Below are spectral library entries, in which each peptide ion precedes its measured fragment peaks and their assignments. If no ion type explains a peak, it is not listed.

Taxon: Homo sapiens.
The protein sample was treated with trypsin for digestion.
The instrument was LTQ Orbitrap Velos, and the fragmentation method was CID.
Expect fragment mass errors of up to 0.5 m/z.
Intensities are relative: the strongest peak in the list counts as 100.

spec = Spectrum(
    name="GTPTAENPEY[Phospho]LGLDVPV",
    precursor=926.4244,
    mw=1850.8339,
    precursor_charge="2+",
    peaks=[(539.31,3,"b6-H2O"),(542.43,3,"y5"),(557.38,5,"b6"),(599.44,4,"y6"),(654.39,5,"b7-NH3"),(671.36,5,"b7"),(672.38,1,"b7 13C"),(712.52,11,"y7"),(713.60,5,"y7 13C"),(897.51,4,"b9"),(955.55,2,"y8"),(1140.49,12,"b10"),(1141.44,9,"b10 13C"),(1181.56,7,"y10"),(1253.62,8,"b11"),(1254.58,6,"b11 13C"),(1295.55,5,"y11"),(1310.72,2,"b12"),(1423.80,3,"b13"),(1424.72,5,"y12"),(1425.70,3,"y12 13C"),(1538.63,3,"b14"),(1619.77,4,"b15-H2O"),(1637.72,100,"b15"),(1638.67,98,"b15 13C")]
)
Conf.: confident